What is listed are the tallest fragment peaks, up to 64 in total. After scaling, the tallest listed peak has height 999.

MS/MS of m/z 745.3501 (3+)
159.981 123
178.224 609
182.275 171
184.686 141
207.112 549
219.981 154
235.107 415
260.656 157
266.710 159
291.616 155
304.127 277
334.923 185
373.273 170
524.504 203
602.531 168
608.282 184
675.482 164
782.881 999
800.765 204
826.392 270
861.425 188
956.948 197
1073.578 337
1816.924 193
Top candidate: SFSFNSPYGACPECTGLGIRK (confidence 90%)
Modified residues: none; Formula: C98H148N26O30S2; Calculated mass: 2233.0296 Da; Precursor error: -0.5 ppm; Intensity explained: 48%; From protein: UvrABC system protein A (uvrA, A0QYW4); Position in protein: 272-292; Neutral mass: 2233.028 Da; Residues the ladder does not order: S1-F2, F4-N5, P7-C11, P12-K21
Fragment matches: y15²⁺ at 782.881, a2 at 207.112, b2 at 235.107, y10 at 1073.578, b3-H2O at 304.127, y16²⁺ at 826.392, y18²⁺ at 956.948

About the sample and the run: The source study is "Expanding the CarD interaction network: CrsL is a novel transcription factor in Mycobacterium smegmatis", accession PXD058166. The origin of the sample is Mycolicibacterium smegmatis. Anti-FLAG M2 resin immunoprecipitation from lysates, elution with 3x FLAG peptide, tryptic digestion; nanoLC on Acclaim PepMap100 50 cm column coupled to Orbitrap Fusion Lumos, label-free. Proteins were proteolysed with trypsin. Mass spectrometer Orbitrap Fusion Lumos, fragmentation HCD.